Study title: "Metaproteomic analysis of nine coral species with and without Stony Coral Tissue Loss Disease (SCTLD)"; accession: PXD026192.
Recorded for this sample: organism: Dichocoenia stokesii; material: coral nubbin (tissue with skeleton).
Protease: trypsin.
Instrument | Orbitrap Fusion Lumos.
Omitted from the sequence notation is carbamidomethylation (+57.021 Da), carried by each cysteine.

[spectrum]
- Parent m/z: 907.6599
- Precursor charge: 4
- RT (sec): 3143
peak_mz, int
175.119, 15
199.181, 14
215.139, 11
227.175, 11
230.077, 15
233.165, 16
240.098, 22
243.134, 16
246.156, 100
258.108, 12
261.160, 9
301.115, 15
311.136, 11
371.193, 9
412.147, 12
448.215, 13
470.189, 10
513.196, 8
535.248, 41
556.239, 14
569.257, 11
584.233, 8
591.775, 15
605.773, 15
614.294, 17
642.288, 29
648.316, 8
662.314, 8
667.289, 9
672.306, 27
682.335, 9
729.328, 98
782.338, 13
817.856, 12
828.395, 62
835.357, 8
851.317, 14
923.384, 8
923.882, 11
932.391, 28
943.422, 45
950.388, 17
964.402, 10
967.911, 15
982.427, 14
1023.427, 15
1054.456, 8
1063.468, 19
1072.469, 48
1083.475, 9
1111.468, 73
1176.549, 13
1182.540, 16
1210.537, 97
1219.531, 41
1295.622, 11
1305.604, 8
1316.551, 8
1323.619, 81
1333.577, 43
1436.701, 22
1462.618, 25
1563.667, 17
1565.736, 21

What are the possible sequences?
FLDEHPGGEEVLLEQAGGDATENFEDVGHSSDAR (99%)

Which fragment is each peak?
- 175.119: y1
- 199.181: int(LL-CO)
- 215.139: int(LE-CO)
- 227.175: int(LL)
- 230.077: int(GGD)
- 233.165: a2
- 240.098: int(EQ-H2O)
- 243.134: int(LE)
- 246.156: y2
- 258.108: int(EQ)
- 261.160: b2
- 301.115: int(AGGD)
- 371.193: int(LEQ)
- 448.215: y4
- 470.189: int(PGGEE)
- 535.248: y5
- 556.239: b10²⁺
- 569.257: int(PGGEEV)
- 605.773: b11²⁺
- 614.294: a5
- 642.288: b5
- 662.314: b12²⁺
- 667.289: y12²⁺
- 672.306: y6
- 729.328: y7
- 782.338: y14²⁺
- 817.856: y15²⁺
- 828.395: y8
- 923.384: y18-H2O²⁺
- 923.882: y18-NH3²⁺
- 932.391: y18²⁺
- 943.422: y9
- 967.911: y19²⁺
- 982.427: b9
- 1023.427: y20-NH3²⁺
- 1054.456: y10-H2O
- 1072.469: y10
- 1083.475: a10
- 1111.468: b10
- 1182.540: a11
- 1210.537: b11
- 1219.531: y11
- 1295.622: a12
- 1305.604: b12-H2O
- 1316.551: y12-NH3
- 1323.619: b12
- 1333.577: y12
- 1436.701: b13
- 1462.618: y13
- 1563.667: y14
- 1565.736: b14

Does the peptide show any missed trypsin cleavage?
None present.

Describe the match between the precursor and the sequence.
The error is +2.0 ppm relative to the theoretical m/z of 907.6581.